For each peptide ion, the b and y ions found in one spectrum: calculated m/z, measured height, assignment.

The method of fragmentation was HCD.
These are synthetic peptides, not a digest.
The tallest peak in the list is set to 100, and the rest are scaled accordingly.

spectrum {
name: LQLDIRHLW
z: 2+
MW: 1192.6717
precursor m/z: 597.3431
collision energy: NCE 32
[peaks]
205.097 <17> = y1
242.150 <56> = b2
318.181 <11> = y2
355.234 <3> = b3
362.716 <3> = y5^2
438.756 <18> = b7^2
455.240 <4> = y3
470.261 <4> = b4
476.772 <8> = y7^2
495.298 <15> = b8^2
540.801 <14> = y8^2
611.341 <10> = y4
724.425 <54> = y5
739.446 <10> = b6
839.452 <42> = y6
876.505 <27> = b7
952.536 <100> = y7
989.589 <6> = b8
1080.595 <11> = y8
}

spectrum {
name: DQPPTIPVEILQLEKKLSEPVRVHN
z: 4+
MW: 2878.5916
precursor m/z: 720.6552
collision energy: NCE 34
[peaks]
133.061 <44> = y1
244.093 <42> = b2
270.120 <4> = y2
341.146 <2> = b3
361.209 <8> = y6^2
369.188 <1> = y3
469.246 <1> = y8^2
479.272 <1> = y12^3
516.967 <1> = y13^3
525.289 <3> = y4
525.788 <1> = y9^2
559.653 <2> = y14^3
589.836 <4> = y10^2
597.348 <2> = y15^3
624.358 <2> = y5
652.330 <2> = b6
653.883 <6> = y11^2
718.404 <5> = y12^2
720.403 <16> = b19^3
721.410 <100> = y6
743.430 <17> = y19^3
774.946 <6> = y13^2
781.125 <2> = y20^3
838.976 <5> = y14^2
847.158 <5> = y22^3
879.509 <25> = y23^3
895.518 <6> = y15^2
915.522 <1> = b16^2
937.485 <7> = y8
952.060 <3> = y16^2
1016.581 <3> = y17^2
1050.569 <4> = y9
1114.642 <18> = y19^2
1171.184 <1> = y20^2
1221.708 <2> = y21^2
}

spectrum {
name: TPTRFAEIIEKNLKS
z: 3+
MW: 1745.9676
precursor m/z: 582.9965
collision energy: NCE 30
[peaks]
106.050 <13> = y1
199.108 <4> = b2
234.145 <15> = y2
300.155 <3> = b3
337.685 <10> = b6^2
347.229 <8> = y3
359.708 <6> = y6^2
402.206 <52> = b7^2
416.250 <22> = y7^2
456.257 <3> = b4
458.748 <26> = b8^2
461.272 <8> = y4
472.792 <16> = y8^2
515.290 <8> = b9^2
537.314 <10> = y9^2
589.367 <21> = y5
603.325 <6> = b5
674.362 <12> = b6
700.880 <15> = b12^2
718.409 <43> = y6
757.422 <26> = b13^2
774.941 <11> = y13^2
803.405 <100> = b7
821.470 <6> = b14^2
823.467 <11> = y14^2
831.493 <34> = y7
916.489 <61> = b8
944.578 <5> = y8
1029.573 <14> = b9
1158.615 <7> = b10
}

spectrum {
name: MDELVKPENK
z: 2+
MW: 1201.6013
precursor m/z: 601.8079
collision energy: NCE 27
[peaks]
147.113 <19> = y1
247.075 <63> = b2
261.156 <49> = y2
376.117 <96> = b3
390.198 <3> = y3
414.253 <9> = y7^2
478.774 <76> = y8^2
487.251 <95> = y4
489.201 <63> = b4
536.288 <44> = y9^2
588.270 <33> = b5
615.346 <100> = y5
714.414 <82> = y6
716.365 <3> = b6
813.417 <2> = b7
827.499 <38> = y7
942.460 <21> = b8
956.541 <29> = y8
1056.503 <8> = b9
1071.568 <26> = y9
}

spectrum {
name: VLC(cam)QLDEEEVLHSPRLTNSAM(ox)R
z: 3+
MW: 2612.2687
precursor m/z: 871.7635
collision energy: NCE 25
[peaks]
175.119 <7> = y1
213.160 <29> = b2
373.190 <26> = b3
501.249 <14> = b4
531.280 <8> = y9^2
574.796 <20> = y10^2
614.333 <13> = b5
643.325 <18> = y11^2
699.867 <17> = y12^2
729.360 <6> = b6
749.401 <9> = y13^2
813.923 <13> = y14^2
878.444 <21> = y15^2
942.965 <30> = y16^2
1000.479 <100> = y17^2
1057.021 <58> = y18^2
1116.488 <7> = b9
1121.050 <48> = y19^2
1201.065 <38> = y20^2
}

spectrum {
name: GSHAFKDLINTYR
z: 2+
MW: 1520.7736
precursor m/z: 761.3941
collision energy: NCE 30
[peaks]
175.119 <18> = y1
282.120 <100> = b3
338.182 <5> = y2
353.157 <98> = b4
439.230 <7> = y3
500.225 <38> = b5
511.785 <2> = y8^2
553.273 <19> = y4
620.838 <9> = y10^2
628.320 <6> = b6
666.357 <17> = y5
689.367 <53> = y11^2
732.883 <7> = y12^2
779.441 <43> = y6
856.431 <7> = b8
894.468 <67> = y7
969.515 <7> = b9
1022.563 <67> = y8
1169.631 <93> = y9
1240.668 <55> = y10
1347.669 <2> = b12
}

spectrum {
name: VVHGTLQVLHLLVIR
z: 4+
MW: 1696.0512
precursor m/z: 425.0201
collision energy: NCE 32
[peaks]
175.119 <30> = y1
288.203 <17> = y2
336.203 <17> = b3
364.241 <7> = y9^3
375.753 <89> = y6^2
387.271 <37> = y3
393.224 <10> = b4
432.295 <27> = y7^2
481.829 <25> = y8^2
494.272 <48> = b5
500.355 <73> = y4
542.817 <5> = b10^2
545.858 <6> = y9^2
607.356 <15> = b6
613.440 <100> = y5
681.435 <5> = y12^2
735.415 <12> = b7
750.498 <53> = y6
834.483 <3> = b8
863.583 <23> = y7
962.651 <5> = y8
}

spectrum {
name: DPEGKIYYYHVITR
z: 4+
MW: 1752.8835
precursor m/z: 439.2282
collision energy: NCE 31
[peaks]
175.119 <20> = y1
213.087 <14> = b2
244.663 <3> = y4^2
276.167 <27> = y2
313.193 <57> = y5^2
342.130 <6> = b3
372.194 <2> = y8^3
389.251 <100> = y3
394.724 <36> = y6^2
399.151 <3> = b4
452.587 <3> = y10^3
471.594 <11> = y11^3
476.256 <45> = y7^2
488.319 <88> = y4
514.609 <10> = y12^3
546.959 <7> = y13^3
557.788 <64> = y8^2
614.330 <21> = y9^2
625.378 <50> = y5
640.330 <3> = b6
788.441 <25> = y6
951.505 <14> = y7
1114.568 <6> = y8
}